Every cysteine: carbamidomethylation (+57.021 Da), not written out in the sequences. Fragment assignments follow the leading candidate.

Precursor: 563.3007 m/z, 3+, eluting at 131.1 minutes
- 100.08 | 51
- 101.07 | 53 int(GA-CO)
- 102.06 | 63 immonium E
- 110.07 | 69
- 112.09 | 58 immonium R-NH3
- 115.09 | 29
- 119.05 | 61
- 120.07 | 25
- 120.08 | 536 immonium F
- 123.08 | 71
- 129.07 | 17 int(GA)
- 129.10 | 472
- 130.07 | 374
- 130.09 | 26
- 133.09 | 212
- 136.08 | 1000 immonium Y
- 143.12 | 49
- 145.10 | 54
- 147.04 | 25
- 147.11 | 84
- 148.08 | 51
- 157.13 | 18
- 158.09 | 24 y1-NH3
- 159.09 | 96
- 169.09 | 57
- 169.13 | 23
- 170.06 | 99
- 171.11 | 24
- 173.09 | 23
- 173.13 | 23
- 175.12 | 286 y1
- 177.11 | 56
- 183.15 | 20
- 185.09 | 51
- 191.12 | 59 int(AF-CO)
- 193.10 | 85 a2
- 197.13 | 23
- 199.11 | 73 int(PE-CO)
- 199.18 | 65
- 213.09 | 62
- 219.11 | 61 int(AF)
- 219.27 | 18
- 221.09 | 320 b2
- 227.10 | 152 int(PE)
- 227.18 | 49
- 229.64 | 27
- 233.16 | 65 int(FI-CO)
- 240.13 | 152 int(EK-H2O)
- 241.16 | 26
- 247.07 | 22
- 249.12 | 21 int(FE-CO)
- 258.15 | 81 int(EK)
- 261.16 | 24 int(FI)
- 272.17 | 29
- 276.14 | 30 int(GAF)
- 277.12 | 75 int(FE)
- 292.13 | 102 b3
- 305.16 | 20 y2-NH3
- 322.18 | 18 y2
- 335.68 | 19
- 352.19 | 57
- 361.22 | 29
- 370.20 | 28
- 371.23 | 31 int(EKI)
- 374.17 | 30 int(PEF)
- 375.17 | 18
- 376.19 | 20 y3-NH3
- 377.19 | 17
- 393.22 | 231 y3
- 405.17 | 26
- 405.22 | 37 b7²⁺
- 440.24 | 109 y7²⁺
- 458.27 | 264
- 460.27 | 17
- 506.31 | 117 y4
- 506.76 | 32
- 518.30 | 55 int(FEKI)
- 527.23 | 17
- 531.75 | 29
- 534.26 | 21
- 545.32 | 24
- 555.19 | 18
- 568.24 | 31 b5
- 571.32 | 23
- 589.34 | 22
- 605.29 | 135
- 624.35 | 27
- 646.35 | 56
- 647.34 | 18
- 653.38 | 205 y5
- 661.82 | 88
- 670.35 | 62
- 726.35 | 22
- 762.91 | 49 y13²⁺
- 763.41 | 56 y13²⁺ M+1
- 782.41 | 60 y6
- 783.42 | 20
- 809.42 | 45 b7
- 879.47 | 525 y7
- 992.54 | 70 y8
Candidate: YGAFEKIPEFIAFR, 0.99
Molecular formula: C83H118N18O20; Calculated mass: 1686.8770 Da; Error: +1.9 ppm; Observed mass: 1686.880 Da; Order not shown by the fragments: F4-E5

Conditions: The sample comes from Homo sapiens. The sample: strain: primary erythroid progenitor (CFU-E) cells; material: whole cell lysate; clinical group: healthy donor; treatment: unstimulated, growth factor deprived; method: label-free LC-MS/MS, Q Exactive. Enzyme used for proteolysis: trypsin. Fragment ions were generated by HCD.